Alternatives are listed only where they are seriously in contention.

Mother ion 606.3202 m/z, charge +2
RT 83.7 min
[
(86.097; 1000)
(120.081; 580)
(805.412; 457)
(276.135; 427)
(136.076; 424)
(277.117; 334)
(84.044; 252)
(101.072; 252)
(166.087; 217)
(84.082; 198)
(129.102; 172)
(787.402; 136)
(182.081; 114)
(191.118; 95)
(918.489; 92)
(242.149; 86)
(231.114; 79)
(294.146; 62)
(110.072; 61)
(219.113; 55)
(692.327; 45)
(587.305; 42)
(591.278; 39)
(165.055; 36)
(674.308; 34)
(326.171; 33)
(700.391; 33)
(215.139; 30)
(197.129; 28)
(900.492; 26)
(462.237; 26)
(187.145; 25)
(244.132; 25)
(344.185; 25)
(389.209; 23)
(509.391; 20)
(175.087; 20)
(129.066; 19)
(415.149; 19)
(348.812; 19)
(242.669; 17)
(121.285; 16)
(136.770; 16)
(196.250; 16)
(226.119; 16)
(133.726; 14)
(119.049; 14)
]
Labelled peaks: y1 (166.087), y2 (294.146), b2 (219.113), b4 (462.237), b5 (591.278), b6 (692.327), b7 (805.412), b8 (918.489), y2-H2O (276.135), y2-NH3 (277.117), b6-H2O (674.308), b7-H2O (787.402), b8-H2O (900.492), a2 (191.118), internal-TL-CO (187.145), internal-TL-H2O (197.129), internal-TL (215.139), internal-IQ (242.149), internal-DK (244.132), internal-ETL-H2O (326.171), internal-ETL (344.185), immonium E-H2O (84.044), immonium K-NH3 (84.082), immonium L/I (86.097), immonium Q (101.072), immonium F (120.081)
Leading candidate: FADKETLIQF - 0.99
Modifications: none
Monoisotopic mass: 1210.6234 Da
Error: +2.0 ppm
Bonds covered: 7 of 9
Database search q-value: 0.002
Source protein: E3 ubiquitin-protein ligase UBR4 (UBR4, Q5T4S7)
Residues: 3402-3411

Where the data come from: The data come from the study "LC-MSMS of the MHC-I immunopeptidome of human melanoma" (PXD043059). The sample under study is from Homo sapiens. Experimental condition: extract: MHC class I immunoprecipitated peptides. There was no protease digestion in this experiment. Acquired on orbitrap.